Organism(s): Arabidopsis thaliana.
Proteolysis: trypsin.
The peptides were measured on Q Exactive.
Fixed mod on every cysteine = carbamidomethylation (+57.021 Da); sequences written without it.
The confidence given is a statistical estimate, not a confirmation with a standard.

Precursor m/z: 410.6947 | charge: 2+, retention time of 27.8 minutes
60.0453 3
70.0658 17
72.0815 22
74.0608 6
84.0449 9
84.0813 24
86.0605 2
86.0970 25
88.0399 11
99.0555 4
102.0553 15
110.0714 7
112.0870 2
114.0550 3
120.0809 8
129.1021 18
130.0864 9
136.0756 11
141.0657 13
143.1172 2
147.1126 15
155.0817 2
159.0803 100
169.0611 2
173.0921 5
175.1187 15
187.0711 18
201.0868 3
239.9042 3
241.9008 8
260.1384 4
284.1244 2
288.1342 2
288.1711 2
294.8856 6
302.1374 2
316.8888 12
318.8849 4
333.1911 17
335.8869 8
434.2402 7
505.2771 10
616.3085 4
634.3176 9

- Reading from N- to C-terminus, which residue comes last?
  Lysine, i.e. K.

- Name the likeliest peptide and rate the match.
  1. DAEATWK	0.99

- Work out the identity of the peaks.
  m/z 74.0608: immonium T
m/z 84.0449: immonium E-H2O
m/z 84.0813: immonium K-NH3
m/z 88.0399: a1
m/z 102.0553: immonium E
m/z 129.1021: y1-H2O
m/z 130.0864: y1-NH3
m/z 147.1126: y1
m/z 169.0611: b2-H2O
m/z 187.0711: b2
m/z 333.1911: y2
m/z 434.2402: y3
m/z 505.2771: y4
m/z 616.3085: y5-H2O
m/z 634.3176: y5

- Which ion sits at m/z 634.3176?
  It is y5 at m/z 634.3176: the last 5 residues (EATWK), charge 1+.

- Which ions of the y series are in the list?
  y1, y2, y3, y4 and y5.

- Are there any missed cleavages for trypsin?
  The peptide contains none.

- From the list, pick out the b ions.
  b2.